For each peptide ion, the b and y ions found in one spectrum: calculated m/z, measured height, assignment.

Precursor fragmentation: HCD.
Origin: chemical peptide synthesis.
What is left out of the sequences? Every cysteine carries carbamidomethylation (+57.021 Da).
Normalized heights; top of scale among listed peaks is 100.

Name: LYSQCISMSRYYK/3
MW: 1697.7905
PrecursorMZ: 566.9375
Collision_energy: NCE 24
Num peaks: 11
147.113 1 y1
277.155 11 b2
364.187 1 b3
524.268 1 y8²⁺
604.284 5 y9²⁺
668.313 4 y10²⁺
711.829 100 y11²⁺
793.361 27 y12²⁺
847.413 1 y6
934.445 2 y7
1207.560 1 y9

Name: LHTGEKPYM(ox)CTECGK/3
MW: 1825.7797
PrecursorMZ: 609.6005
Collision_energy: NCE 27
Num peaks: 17
147.113 12 y1
204.134 10 y2
251.150 70 b2
352.198 8 b3
364.165 11 y3
493.208 5 y4
532.696 5 y8²⁺
581.222 12 y9²⁺
594.255 4 y5
645.270 10 y10²⁺
738.302 21 y12²⁺
754.286 11 y6
788.826 100 y13²⁺
857.355 3 y14²⁺
901.321 8 y7
1064.385 5 y8
1161.437 11 y9

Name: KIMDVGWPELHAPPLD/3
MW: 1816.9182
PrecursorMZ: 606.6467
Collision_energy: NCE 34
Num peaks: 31
134.045 67 y1
242.186 4 b2
247.129 5 y2
322.675 1 b6²⁺
344.182 12 y3
373.227 6 b3
415.715 10 b7²⁺
441.234 50 y4
464.241 1 b8²⁺
488.254 11 b4
494.759 14 y9²⁺
512.271 4 y5
528.763 1 b9²⁺
587.322 10 b5
644.344 34 b6
649.330 2 y6
653.834 35 b11²⁺
689.353 100 b12²⁺
723.357 1 y13²⁺
737.879 20 b13²⁺
762.414 2 y7
786.406 3 b14²⁺
830.423 21 b7
842.948 1 b15²⁺
891.457 2 y8
927.476 1 b8
988.510 13 y9
1056.518 2 b9
1169.602 5 b10
1306.661 1 b11
1377.698 2 b12

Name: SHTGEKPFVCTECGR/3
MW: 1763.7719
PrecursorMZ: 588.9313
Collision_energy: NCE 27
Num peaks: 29
175.119 1 y1
225.098 54 b2
232.140 1 y2
326.146 8 b3
369.182 1 b7²⁺
383.167 1 b4
391.650 4 y6²⁺
392.171 4 y3
441.184 2 y7²⁺
442.717 4 b8²⁺
492.251 7 b9²⁺
512.210 3 b5
521.214 5 y4
563.244 13 y9²⁺
572.266 3 b10²⁺
622.261 12 y5
622.790 1 b11²⁺
627.292 7 y10²⁺
640.305 2 b6
687.311 1 b12²⁺
691.813 1 y11²⁺
720.324 35 y12²⁺
770.848 100 y13²⁺
782.292 24 y6
881.360 8 y7
884.426 1 b8
983.495 2 b9
1028.429 3 y8
1125.482 24 y9

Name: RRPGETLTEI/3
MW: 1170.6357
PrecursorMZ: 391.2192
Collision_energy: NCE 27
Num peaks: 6
132.102 47 y1
298.667 4 b5²⁺
349.191 19 b6²⁺
405.733 22 b7²⁺
456.257 42 b8²⁺
520.778 100 b9²⁺

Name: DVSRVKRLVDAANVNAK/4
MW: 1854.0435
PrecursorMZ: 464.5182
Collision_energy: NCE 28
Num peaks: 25
147.113 12 y1
215.103 9 b2
216.134 3 y4²⁺
218.150 8 y2
273.156 5 y5²⁺
308.674 3 y6²⁺
332.193 26 y3
351.889 2 b9³⁺
390.231 15 b10³⁺
413.910 12 b11³⁺
431.261 29 y4
437.589 7 b12³⁺
475.604 9 b13³⁺
477.796 7 b8²⁺
527.330 6 b9²⁺
545.304 58 y5
547.657 39 y15³⁺
570.320 2 b16³⁺
584.844 28 b10²⁺
585.833 6 y11²⁺
620.362 100 b11²⁺
655.881 51 b12²⁺
687.378 3 y7
712.902 40 b13²⁺
762.436 2 b14²⁺

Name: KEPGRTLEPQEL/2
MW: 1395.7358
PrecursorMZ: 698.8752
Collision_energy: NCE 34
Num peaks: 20
132.102 5 y1
258.145 12 b2
261.145 2 y2
389.203 2 y3
456.251 4 b8²⁺
486.256 25 y4
568.320 2 b5
568.807 9 b10²⁺
570.306 6 y10²⁺
615.298 1 y5
633.328 9 b11²⁺
669.368 1 b6
782.452 5 b7
911.495 39 b8
985.531 1 y8
1042.553 3 y9
1136.606 8 b10
1139.605 100 y10
1265.648 2 b11
1268.648 12 y11

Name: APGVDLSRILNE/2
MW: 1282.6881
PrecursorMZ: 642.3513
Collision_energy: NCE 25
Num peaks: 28
148.060 4 y1
169.097 14 b2
226.119 10 b3
262.103 27 y2
325.187 25 b4
375.187 7 y3
398.719 1 b8²⁺
440.214 12 b5
455.261 4 b9²⁺
480.261 1 y8²⁺
488.271 3 y4
511.803 11 b10²⁺
553.298 5 b6
558.306 2 y10²⁺
568.825 27 b11²⁺
606.833 100 y11²⁺
640.330 1 b7
644.373 4 y5
731.405 14 y6
796.431 3 b8
844.489 11 y7
909.515 7 b9
959.516 34 y8
1022.599 14 b10
1058.584 4 y9
1115.605 20 y10
1136.642 1 b11
1212.658 1 y11

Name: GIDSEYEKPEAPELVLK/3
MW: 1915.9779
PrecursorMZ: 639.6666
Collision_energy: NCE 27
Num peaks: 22
147.113 4 y1
171.113 22 b2
260.197 5 y2
286.140 11 b3
349.726 5 y6²⁺
359.265 2 y3
373.172 2 b4
385.245 1 y7²⁺
472.349 1 y4
498.292 6 y9²⁺
502.214 1 b5
562.340 7 y10²⁺
626.861 5 y11²⁺
698.445 7 y6
708.393 23 y12²⁺
769.482 3 y7
772.914 11 y13²⁺
794.320 1 b7
816.430 30 y14²⁺
873.943 100 y15²⁺
995.577 19 y9
1123.672 2 y10

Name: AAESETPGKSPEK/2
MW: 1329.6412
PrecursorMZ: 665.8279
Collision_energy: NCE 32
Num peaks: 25
143.081 31 b2
147.113 9 y1
272.124 14 b3
276.155 1 y2
359.156 8 b4
371.708 5 y7²⁺
373.208 24 y3
422.232 5 y8²⁺
460.240 22 y4
486.753 1 y9²⁺
488.199 6 b5
530.269 17 y10²⁺
588.335 1 y5
589.246 7 b6
594.791 23 y11²⁺
630.309 13 y12²⁺
645.357 7 y6
742.409 100 y7
843.457 39 y8
871.416 1 b9
958.448 7 b10
972.500 17 y9
1059.532 32 y10
1184.543 4 b12
1188.574 10 y11